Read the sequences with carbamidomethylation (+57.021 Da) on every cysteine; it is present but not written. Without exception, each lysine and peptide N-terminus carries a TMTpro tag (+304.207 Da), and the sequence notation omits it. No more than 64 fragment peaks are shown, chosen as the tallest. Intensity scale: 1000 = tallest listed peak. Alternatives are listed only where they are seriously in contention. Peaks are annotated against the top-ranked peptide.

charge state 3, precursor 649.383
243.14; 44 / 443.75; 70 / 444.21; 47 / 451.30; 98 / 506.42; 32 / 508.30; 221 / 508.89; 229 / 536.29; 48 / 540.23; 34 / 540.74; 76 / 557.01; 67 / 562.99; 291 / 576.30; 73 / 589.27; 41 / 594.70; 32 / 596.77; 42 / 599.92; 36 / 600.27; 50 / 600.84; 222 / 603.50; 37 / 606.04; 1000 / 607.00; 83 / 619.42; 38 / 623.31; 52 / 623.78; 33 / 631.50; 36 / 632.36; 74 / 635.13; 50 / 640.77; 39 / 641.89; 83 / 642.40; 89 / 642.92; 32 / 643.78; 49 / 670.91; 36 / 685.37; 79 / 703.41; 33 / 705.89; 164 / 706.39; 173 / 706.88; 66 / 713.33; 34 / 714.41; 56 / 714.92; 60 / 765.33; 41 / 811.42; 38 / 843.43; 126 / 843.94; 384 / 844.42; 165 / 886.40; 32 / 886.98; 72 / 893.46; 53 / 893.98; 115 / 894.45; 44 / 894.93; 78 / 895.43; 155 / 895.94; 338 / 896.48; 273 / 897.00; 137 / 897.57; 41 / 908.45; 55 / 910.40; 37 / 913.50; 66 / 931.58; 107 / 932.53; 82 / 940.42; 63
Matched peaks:
y8 2+: 443.75
y9 2+ +E: 508.30
b4: 703.41
b6 +LD: 931.58
y5-NH3: 642.40
Proposed peptide: LLATLDEGVATLNRR [0.90]
Elemental formula: C78[13C]7H149N23[15N]2O26 | Explained intensity: 8% | Backbone bonds with an ion: 3 of 14 | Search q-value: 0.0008 | Protein's organism: Streptomyces formicae | Measured neutral mass: 1945.127 Da | Order not shown by the fragments: L1-T4, L5-D6, G8-R15

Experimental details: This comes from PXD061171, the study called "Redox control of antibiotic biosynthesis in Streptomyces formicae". Taxon: Streptomyces formicae. Sample details: material: whole-cell biomass; medium: SFM agar; time: 5 days growth. Proteins were digested with trypsin. Spectra were acquired by CID fragmentation; the instrument was Orbitrap Eclipse. Fragment tolerance: 0.5 m/z.